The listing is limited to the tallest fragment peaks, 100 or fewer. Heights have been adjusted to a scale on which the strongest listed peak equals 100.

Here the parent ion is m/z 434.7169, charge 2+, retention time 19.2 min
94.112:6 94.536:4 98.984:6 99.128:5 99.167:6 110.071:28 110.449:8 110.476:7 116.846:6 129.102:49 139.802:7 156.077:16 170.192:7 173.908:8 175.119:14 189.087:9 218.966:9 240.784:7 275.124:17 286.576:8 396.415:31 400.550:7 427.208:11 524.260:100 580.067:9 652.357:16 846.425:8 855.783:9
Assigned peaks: 524.260 (y4), 110.071 (Imm-H), 652.357 (y5), 175.119 (y1), 427.208 (y3), 189.087 (a2)
ID: SEKPHDR (95%)
Theoretical neutral mass: 867.4199 Da
Precursor error: -0.7 ppm
Matched intensity: 43%
Bonds covered: 4 of 6
Protein's organism: Homo sapiens
Observed mass: 867.419 Da
Order taken from the database: S1-E2, H5-D6

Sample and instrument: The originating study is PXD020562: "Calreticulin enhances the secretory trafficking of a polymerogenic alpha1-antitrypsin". Organism: Homo sapiens. The sample: strain: Huh7.5; material: hepatoma cells; treatment: transfected with eYFP-ATZ; extract: GFP-Trap pull-down of eYFP-ATZ. Digested with trypsin. Note that fragmentation was by HCD.